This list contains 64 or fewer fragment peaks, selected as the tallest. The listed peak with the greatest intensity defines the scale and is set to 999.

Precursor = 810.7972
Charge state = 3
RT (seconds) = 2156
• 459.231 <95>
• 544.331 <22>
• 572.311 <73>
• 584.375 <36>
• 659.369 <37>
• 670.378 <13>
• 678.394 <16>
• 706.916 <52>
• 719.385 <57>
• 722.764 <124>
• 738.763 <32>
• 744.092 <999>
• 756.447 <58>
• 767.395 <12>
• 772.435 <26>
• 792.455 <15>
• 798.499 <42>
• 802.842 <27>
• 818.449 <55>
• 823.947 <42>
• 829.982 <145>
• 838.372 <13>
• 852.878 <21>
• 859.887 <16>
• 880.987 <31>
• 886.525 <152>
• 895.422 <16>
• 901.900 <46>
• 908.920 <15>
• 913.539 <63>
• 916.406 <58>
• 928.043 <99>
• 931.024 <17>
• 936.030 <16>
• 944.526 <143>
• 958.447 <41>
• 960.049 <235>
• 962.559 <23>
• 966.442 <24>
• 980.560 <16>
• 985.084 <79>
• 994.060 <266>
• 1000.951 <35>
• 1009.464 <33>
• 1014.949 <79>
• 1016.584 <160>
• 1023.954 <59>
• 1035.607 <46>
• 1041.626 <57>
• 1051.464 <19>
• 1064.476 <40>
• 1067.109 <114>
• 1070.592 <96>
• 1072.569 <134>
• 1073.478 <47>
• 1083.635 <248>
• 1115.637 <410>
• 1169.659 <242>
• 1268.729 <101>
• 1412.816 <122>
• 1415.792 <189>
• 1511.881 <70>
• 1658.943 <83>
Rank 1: SIPTIM(+15.99)IFVGGEKKDTIIGAVPK, high, 99%
Mods: oxidation on M6
Formula: C111H188N26O32S
Calculated mass: 2429.3604 Da
Mass error: +3.9 ppm
Backbone bonds with an ion: 14 of 22
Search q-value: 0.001
Neutral mass: 2429.370 Da
Stretches of unproven order: S1-I2, G11-K13, T16-I17, G19-K23
Fragment matches:
mz,ion
584.375,y6
798.499,y8
913.539,y9
1041.626,y10
678.394,y13++
1412.816,y14
706.916,y14++
1511.881,y15
756.447,y15++
1658.943,y16
829.982,y16++
886.525,y17++
960.049,y18++
1016.584,y19++
1067.109,y20++
1115.637,y21++
744.092,y21+++
772.435,b7
980.560,b18++
928.043,y18-CH4SO++
1083.635,y21-CH4SO++
459.231,int PTIM(+15.99)
572.311,int PTIM(+15.99)I
719.385,int PTIM(+15.99)IF

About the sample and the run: The sample is from Arabidopsis thaliana. Experimental condition: strain: Col-0; time: 2.5 weeks growth; medium: soil, 16 hour photoperiod. Proteins were subjected to digestion with trypsin. The data come from Q Exactive.